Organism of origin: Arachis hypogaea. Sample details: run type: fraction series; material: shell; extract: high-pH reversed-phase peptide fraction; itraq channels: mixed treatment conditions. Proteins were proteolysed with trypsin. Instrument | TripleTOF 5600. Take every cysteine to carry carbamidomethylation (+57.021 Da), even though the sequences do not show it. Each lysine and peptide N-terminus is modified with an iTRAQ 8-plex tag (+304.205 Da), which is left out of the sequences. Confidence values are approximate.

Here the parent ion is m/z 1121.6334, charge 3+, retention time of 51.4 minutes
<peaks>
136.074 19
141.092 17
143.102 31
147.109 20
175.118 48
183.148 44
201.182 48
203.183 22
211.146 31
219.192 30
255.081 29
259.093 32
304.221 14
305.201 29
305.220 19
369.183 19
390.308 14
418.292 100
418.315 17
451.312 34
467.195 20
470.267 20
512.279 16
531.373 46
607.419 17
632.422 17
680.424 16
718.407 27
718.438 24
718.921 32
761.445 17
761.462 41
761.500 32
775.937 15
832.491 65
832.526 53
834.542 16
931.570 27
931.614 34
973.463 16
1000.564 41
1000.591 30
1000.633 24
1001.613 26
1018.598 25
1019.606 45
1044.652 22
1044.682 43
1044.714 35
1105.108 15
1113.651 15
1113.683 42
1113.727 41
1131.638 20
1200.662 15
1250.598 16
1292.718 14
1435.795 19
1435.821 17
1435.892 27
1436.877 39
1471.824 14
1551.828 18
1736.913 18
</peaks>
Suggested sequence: LLTEAVSIPIIGDADN(deam)GYGNPINLKR
Confidence: highly likely, 95%
Alternatives: none in contention
Theoretical neutral mass: 3361.8707 Da | Precursor mass error: +2.3 ppm | Bond coverage: 14 of 25 | Species: Arachis hypogaea | Residues whose order the peaks leave open: I8-D13, A14-D15, G17-N20, P21-I22, N23-L24
What each peak is: 175.118 (y1); 607.419 (y2); 834.542 (y4); 1044.682 (y6); 1435.821 (y10); 718.407 (y10++); 775.937 (y11++); 1736.913 (y13); 418.292 (b1); 531.373 (b2); 632.422 (b3); 761.462 (b4); 832.491 (b5); 931.570 (b6); 1018.598 (b7); 1292.718 (y22-H2O++); 1000.591 (b7-H2O); 1113.683 (b8-H2O); 1436.877 (b11-H2O); 390.308 (a1); 136.074 (imm Y)